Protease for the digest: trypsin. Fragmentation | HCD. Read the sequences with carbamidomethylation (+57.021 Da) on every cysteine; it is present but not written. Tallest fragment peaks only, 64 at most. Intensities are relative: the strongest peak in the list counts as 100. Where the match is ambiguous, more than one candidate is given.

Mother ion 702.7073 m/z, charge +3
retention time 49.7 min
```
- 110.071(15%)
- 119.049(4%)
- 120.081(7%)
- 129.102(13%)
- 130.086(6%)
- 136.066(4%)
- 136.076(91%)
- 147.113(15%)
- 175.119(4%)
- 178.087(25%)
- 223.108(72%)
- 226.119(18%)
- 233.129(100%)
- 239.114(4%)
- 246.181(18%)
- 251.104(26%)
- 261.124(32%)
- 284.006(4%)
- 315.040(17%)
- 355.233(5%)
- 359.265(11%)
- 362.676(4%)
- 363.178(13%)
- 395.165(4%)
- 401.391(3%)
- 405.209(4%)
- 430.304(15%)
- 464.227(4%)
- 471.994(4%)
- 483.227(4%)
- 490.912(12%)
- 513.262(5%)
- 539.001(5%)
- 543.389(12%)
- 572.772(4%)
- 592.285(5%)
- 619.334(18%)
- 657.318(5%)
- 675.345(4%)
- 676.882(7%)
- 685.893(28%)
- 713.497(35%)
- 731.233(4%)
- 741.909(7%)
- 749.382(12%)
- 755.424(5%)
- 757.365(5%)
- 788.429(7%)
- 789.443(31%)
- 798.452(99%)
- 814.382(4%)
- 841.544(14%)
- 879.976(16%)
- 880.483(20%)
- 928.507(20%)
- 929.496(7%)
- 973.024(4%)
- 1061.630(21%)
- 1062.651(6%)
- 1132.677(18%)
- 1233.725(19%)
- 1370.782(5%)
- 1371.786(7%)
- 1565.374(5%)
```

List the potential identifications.
YSPYPQHTAGYQGLLAIVK
Reliability: 0.99

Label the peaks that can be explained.
147.113 y1 | 246.181 y2 | 359.265 y3 | 430.304 y4 | 543.389 y5 | 713.497 y7 | 841.544 y8 | 1061.630 y10 | 1132.677 y11 | 1233.725 y12 | 1370.782 y13 | 685.893 y13++ | 798.452 y15++ | 879.976 y16++ | 928.507 y17++ | 251.104 b2 | 129.102 y1-H2O | 130.086 y1-NH3 | 676.882 y13-H2O++ | 789.443 y15-H2O++ | 223.108 a2 | 226.119 int PQ | 233.129 int PY-CO | 239.114 int HT | 261.124 int PY | 355.233 int GLLA | 363.178 int PQH | 464.227 int PQHT | 592.285 int PQHTAG | 110.071 immonium H | 136.076 immonium Y | 880.483 y16++ 13C | 1371.786 y13 13C